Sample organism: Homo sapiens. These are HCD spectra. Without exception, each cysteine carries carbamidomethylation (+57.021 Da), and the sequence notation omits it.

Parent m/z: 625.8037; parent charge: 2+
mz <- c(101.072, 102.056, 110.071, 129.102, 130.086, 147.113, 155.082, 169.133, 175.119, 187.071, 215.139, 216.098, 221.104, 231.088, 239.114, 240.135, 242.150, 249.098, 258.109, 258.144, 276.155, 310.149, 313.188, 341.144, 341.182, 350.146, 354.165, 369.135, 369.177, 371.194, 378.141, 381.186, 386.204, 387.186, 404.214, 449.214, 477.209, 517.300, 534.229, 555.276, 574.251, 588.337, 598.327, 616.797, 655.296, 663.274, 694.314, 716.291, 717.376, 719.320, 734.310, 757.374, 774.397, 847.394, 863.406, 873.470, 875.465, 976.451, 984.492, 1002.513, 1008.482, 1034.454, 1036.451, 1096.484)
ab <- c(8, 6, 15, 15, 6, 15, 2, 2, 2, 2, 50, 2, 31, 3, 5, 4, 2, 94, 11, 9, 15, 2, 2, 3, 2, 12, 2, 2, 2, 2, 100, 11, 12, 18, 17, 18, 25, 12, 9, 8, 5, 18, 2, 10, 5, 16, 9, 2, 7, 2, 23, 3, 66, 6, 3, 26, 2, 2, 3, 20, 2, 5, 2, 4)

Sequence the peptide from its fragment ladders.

At charge 2+, a precursor m/z of 625.8037 gives a neutral mass of 1249.593 Da.

The y series goes from the C-terminus, and its starting value is water plus a proton (19.018):
y1 147.113: +128.095 = K
y2 276.155: +129.042 = E
y3 404.214: +128.059 = Q
y4 517.300: +113.086 = L/I
y5 588.337: +71.037 = A
y6 717.376: +129.039 = E
y7 774.397: +57.021 = G
y8 873.470: +99.073 = V
y9 1002.513: +129.043 = E
From: last y ion; to: whole peptide (MH+); difference: 248.09 = a gap consistent with M(+15.99) + T

The b series goes from the N-terminus, and its starting value is a proton (1.007):
b2 249.098: +248.091 = a gap consistent with M(+15.99) + T
b3 378.141: +129.043 = E
b4 477.209: +99.068 = V
b5 534.229: +57.020 = G
b6 663.274: +129.045 = E
b7 734.310: +71.036 = A
b8 847.394: +113.084 = L/I
Last b -> MH+ - H2O (whole peptide): 385.20 = residues not identified by this step

So far the sequence reads <gap 248.091>EVGEALQEK, with masses in place of the unread parts. L is written for L/I.

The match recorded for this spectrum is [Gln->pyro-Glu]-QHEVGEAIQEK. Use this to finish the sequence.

[Gln->pyro-Glu]-QH accounts for the 248.091 gap (calc. 248.091).
The peptide's calculated mass is 1249.594 Da.

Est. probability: 99%
Assignments: Q immonium (101.07); E immonium (102.06); H immonium (110.07); y1-H2O (129.10); y1-NH3 (130.09); y1 (147.11); int GE (187.07); a2 (221.10); b2-H2O (231.09); int IQ (242.15); b2 (249.10); int QE (258.11); y2-H2O (258.14); y2 (276.16); int AIQ (313.19); a3 (350.15); int IQE (371.19); b3 (378.14); y3-H2O (386.20); y3-NH3 (387.19); y3 (404.21); a4 (449.21); b4 (477.21); y4 (517.30); b5 (534.23); y5 (588.34); p-H2O^2 (616.80); b6 (663.27); y6 (717.38); b7 (734.31); y7-NH3 (757.37); y7 (774.40); b8 (847.39); y8 (873.47); y9-H2O (984.49); y9 (1002.51)